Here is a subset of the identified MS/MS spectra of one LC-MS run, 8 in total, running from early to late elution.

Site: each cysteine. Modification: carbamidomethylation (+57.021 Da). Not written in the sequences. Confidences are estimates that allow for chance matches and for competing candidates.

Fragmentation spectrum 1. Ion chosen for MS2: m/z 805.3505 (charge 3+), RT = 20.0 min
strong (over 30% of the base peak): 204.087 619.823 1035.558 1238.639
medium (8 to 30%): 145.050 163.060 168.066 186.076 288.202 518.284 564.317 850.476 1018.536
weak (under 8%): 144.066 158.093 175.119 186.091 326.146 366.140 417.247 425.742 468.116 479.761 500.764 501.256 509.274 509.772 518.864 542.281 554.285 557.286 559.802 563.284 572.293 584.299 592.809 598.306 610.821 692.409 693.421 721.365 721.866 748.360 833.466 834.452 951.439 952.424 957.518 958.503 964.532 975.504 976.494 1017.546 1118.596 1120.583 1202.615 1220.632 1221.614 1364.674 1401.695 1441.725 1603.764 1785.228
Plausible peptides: {"AN(HexNAc2Hex6)GTKFEIR": "probable, 90%"}
Molecular formula: C97H160N16O54; Source protein: Vacuolar protease A (MMYC01_206051, A0A175VZZ4); Protein positions: 138-146
Peak annotations:
ion	m/z
HexNAc fragment oxonium	144.066
a2	158.093
HexNAc-2H2O oxonium	168.066
y1	175.119
HexNAc-H2O oxonium	186.076
HexNAc oxonium	204.087
y2	288.202
b4-H2O	326.146
HexHexNAc oxonium	366.140
y3	417.247
y7^2	425.742
Y0^2	518.284
y4	564.317
Y1^2	619.823
y5	692.409
Y2^2	721.365
Y2^2 M+1	721.866
b7	748.360
y7-NH3	833.466
y7	850.476
y8	964.532
Y0	1035.558
Y1	1238.639
Y2	1441.725
Y3	1603.764

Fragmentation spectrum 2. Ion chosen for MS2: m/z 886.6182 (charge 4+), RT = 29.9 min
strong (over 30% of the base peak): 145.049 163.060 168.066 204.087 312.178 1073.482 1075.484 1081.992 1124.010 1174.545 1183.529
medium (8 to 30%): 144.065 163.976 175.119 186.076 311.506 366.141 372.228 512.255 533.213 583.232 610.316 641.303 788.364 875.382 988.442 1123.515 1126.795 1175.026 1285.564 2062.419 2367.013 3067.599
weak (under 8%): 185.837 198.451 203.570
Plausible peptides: {"YSTSLDAHN(HexNAc2Hex6)VSAEFEAEHR selected as M+2": "probable, 90%"}
Molecular formula: C144H221N29O74; Source protein: UDP-glucose:glycoprotein glucosyltransferase (MMYC01_208617, A0A175VUN3); Protein positions: 321-339
Peak annotations:
ion	m/z
HexNAc fragment oxonium	144.065
HexNAc-2H2O oxonium	168.066
y1	175.119
HexNAc-H2O oxonium	186.076
HexNAc oxonium	204.087
y2	312.178
HexHexNAc oxonium	366.141
y4	512.255
y5	641.303
y6	788.364
b8	875.382
y8	988.442
y9	1075.484
Y0^2	1081.992
y10	1174.545
Y1^2	1183.529

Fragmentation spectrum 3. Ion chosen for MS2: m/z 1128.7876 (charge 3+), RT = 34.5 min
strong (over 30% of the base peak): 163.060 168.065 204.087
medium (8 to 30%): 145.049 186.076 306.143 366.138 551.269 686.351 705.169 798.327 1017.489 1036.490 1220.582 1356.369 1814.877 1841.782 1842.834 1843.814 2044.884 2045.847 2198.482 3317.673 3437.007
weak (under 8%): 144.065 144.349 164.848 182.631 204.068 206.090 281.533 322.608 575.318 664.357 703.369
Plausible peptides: {"AAYMDSWNAEQGGISN(HexNAc2Hex7)K selected as M+2": "probable, 90%"}
Molecular formula: C136H212N24O73S; Source protein: Probable alpha/beta-glucosidase agdC (MMYC01_206961, A0A175VXC6); Protein positions: 532-548
Peak annotations:
ion	m/z
HexNAc fragment oxonium	144.065
HexNAc-2H2O oxonium	168.065
HexNAc-H2O oxonium	186.076
HexNAc oxonium	204.087
b3	306.143
HexHexNAc oxonium	366.138
y6	575.318
y7-NH3	686.351
y7	703.369
y10	1017.489
Y0	1841.782
Y1	2044.884

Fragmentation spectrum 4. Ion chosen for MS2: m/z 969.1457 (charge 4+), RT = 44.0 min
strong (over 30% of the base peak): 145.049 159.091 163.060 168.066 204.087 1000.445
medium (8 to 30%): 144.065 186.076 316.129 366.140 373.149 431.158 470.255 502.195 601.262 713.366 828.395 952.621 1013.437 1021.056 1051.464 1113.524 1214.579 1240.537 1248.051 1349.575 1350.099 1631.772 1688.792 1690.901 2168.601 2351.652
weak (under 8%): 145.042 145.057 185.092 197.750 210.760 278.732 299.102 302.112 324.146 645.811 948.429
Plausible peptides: {"ADWEVSCYGN(HexNAc2Hex6)VTIGDDKDHWK": "probable, 90%"}
Molecular formula: C161H241N31O77S; Source protein: Dolichyl-phosphate-mannose--protein mannosyltransferase (MMYC01_201414, A0A175WBP6); Protein positions: 434-454
Peak annotations:
ion	m/z
HexNAc fragment oxonium	144.065
immonium W	159.091
HexNAc-2H2O oxonium	168.066
HexNAc-H2O oxonium	186.076
HexNAc oxonium	204.087
int DW	302.112
int WE	316.129
int HW	324.146
HexHexNAc oxonium	366.140
b3	373.149
int DWE	431.158
y3	470.255
b4	502.195
b5	601.262
y5	713.366
y6	828.395
y8	1000.445
b18^2	1013.437
y9	1113.524
y10	1214.579
Y0^2	1248.051
Y1^2	1349.575

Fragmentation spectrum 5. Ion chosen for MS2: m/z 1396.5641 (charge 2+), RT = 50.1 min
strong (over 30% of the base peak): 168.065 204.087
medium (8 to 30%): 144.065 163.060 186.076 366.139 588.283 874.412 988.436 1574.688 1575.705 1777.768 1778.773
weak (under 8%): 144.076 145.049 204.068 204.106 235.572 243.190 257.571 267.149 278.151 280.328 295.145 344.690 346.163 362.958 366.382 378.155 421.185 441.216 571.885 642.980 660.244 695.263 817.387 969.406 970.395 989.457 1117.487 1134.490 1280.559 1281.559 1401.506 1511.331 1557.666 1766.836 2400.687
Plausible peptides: {"FFYEN(HexNAc2Hex5)GTQFYMK selected as M+1": "probable, 90%"}
Molecular formula: C122H175N17O55S; Source protein: 1,3-beta-glucanosyltransferase (MMYC01_206132, A0A175W1J3); Protein positions: 32-43
Peak annotations:
ion	m/z
HexNAc fragment oxonium	144.065
HexNAc-2H2O oxonium	168.065
HexNAc-H2O oxonium	186.076
HexNAc oxonium	204.087
a2	267.149
y2	278.151
b2	295.145
HexHexNAc oxonium	366.139
y3	441.216
y4	588.283
y6	817.387
y7	874.412
b8-H2O	969.406
b8-NH3	970.395
y9	1117.487
b9	1134.490
y10	1280.559
y10 M+1	1281.559
Y0	1574.688
Y0 M+1	1575.705
Y1	1777.768
Y1 M+1	1778.773

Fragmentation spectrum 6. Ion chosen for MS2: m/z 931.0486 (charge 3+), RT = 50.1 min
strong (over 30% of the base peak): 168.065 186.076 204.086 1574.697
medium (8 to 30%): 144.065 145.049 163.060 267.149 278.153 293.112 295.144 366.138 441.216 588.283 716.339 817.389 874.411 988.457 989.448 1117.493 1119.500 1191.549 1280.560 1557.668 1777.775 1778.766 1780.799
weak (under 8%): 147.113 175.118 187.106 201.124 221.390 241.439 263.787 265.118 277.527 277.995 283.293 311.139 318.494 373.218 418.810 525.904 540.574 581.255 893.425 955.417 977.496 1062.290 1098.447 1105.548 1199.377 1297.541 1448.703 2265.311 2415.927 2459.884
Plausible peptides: {"FFYEN(HexNAc2Hex5)GTQFYMK": "probable, 90%"}
Molecular formula: C122H175N17O55S; Source protein: 1,3-beta-glucanosyltransferase (MMYC01_206132, A0A175W1J3); Protein positions: 32-43
Peak annotations:
ion	m/z
HexNAc fragment oxonium	144.065
y1	147.113
HexNAc-2H2O oxonium	168.065
HexNAc-H2O oxonium	186.076
HexNAc oxonium	204.086
int YE-CO	265.118
a2	267.149
y2	278.153
int YE	293.112
b2	295.144
int FY	311.139
HexHexNAc oxonium	366.138
y3	441.216
y4	588.283
y5	716.339
y6	817.389
y7	874.411
y8	988.457
y9	1117.493
y10	1280.560
b10	1297.541
Y0	1574.697
Y1	1777.775
Y1 M+1	1778.766

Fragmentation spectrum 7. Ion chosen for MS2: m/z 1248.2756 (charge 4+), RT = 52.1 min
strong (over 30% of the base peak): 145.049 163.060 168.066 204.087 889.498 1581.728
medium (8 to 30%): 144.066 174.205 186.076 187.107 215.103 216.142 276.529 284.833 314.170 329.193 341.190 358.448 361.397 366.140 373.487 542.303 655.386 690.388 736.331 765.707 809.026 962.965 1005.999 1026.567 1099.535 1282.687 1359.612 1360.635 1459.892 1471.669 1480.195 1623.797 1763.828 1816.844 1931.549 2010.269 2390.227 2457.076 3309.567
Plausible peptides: {"DVVMGFDNASYYSIDQQHPHLGGVPGR, glycosylated (about 2029 Da of glycan, composition uncertain), taking the precursor as the M+2 isotope peak": "probable, 90%"}
Peak annotations:
ion	m/z
HexNAc fragment oxonium	144.066
HexNAc-2H2O oxonium	168.066
HexNAc-H2O oxonium	186.076
a2	187.107
HexNAc oxonium	204.087
b2	215.103
b3	314.170
y3	329.193
HexHexNAc oxonium	366.140
y6	542.303
y7	655.386
y9	889.498
y18^2	1005.999
y10	1026.567
y12	1282.687
Y0^2	1480.195
Y1^2	1581.728
b22-H2O	2457.076

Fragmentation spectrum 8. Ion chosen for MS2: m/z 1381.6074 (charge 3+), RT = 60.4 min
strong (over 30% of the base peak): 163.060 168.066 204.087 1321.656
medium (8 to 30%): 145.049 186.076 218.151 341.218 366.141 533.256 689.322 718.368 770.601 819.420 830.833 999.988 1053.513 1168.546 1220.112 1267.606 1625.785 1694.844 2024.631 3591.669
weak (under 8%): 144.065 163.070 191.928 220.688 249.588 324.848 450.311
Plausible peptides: {"LN(HexNAc2Hex8)LTTTTAQDIVDAYTGKAEDAK selected as M+1": "probable, 90%"}
Molecular formula: C168H277N29O90; Source protein: Peptidyl-tRNA hydrolase (MMYC01_202384, A0A175W8Y0); Protein positions: 166-188
Peak annotations:
ion	m/z
HexNAc fragment oxonium	144.065
HexNAc-2H2O oxonium	168.066
HexNAc-H2O oxonium	186.076
HexNAc oxonium	204.087
y2	218.151
b3	341.218
HexHexNAc oxonium	366.141
y5	533.256
y7	718.368
y8	819.420
y10	1053.513
y11	1168.546
Y0^2	1220.112
y12	1267.606
Y1^2	1321.656
y16	1694.844

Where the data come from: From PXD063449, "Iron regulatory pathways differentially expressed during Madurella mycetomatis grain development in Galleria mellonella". Sample organism: Madurella mycetomatis. The sample: strain: MM55; material: mycelia; treatment: iron limitation; time: 7 days; medium: iron-deplete yeast nitrogen base with glucose and glutamine, pH 6.5; extract: SDS lysate, FASP tryptic digest. Protease for the digest: trypsin. Spectra were acquired by HCD fragmentation; the instrument was Q Exactive.